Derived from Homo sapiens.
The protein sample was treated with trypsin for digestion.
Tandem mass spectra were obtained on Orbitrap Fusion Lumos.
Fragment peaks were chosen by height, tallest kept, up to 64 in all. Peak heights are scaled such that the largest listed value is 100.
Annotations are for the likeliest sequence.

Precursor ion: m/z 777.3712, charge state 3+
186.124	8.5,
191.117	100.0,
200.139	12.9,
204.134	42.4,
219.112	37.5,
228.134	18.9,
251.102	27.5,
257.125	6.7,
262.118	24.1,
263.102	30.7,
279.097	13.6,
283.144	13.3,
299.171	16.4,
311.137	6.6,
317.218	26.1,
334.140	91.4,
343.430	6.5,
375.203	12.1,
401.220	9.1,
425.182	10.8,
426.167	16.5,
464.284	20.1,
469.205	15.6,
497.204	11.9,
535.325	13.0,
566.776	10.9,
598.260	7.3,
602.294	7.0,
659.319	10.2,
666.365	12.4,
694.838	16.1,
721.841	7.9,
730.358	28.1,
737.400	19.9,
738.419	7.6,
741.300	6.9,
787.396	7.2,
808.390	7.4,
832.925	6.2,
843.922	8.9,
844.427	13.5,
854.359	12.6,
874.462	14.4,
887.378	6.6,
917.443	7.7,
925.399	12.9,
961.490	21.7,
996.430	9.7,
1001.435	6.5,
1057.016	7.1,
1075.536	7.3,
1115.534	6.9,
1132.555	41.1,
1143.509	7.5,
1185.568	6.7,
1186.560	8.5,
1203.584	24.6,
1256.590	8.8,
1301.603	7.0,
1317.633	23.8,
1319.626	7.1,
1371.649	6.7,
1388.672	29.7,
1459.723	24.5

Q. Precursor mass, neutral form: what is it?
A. Evaluating 3 × (m/z − 1.00728) gives 2329.092 Da.

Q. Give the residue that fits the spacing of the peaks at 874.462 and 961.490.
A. For a gap of 87.028, the match is serine (S), with residue mass 87.032.

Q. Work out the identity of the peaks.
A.
mz,ion
204.134,y2
317.218,y3
464.284,y4
535.325,y5
666.365,y6
737.400,y7
874.462,y8
961.490,y9
1075.536,y10
1132.555,y11
566.776,y11 2+
1203.584,y12
602.294,y12 2+
1317.633,y13
659.319,y13 2+
1388.672,y14
694.838,y14 2+
1459.723,y15
730.358,y15 2+
843.922,y17 2+
917.443,y18 2+
219.112,b2
334.140,b3
497.204,b4
186.124,y2-H2O
1115.534,y11-NH3
1185.568,y12-H2O
1186.560,y12-NH3
1371.649,y14-NH3
721.841,y15-NH3 2+
854.359,b7-NH3
925.399,b8-NH3
191.117,a2
469.205,a4
200.139,int(NL-CO)
228.134,int(NL)
251.102,int(DY-CO)
257.125,int(AAN)
262.118,int(FN)
263.102,int(FD)
279.097,int(DY)
283.144,int(YF-CO)
299.171,int(NLA)
311.137,int(YF)
375.203,int(FNL)
425.182,int(YFN)
426.167,int(FDY)
844.427,y17 2+ isotope

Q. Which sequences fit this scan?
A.
- AFDYFNLAANAGNSHAMAFLGK 0.99

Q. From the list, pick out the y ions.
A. y2, y3, y4, y5, y6, y7, y8, y9, y10, y11, y12, y13, y14, y15, y17 and y18.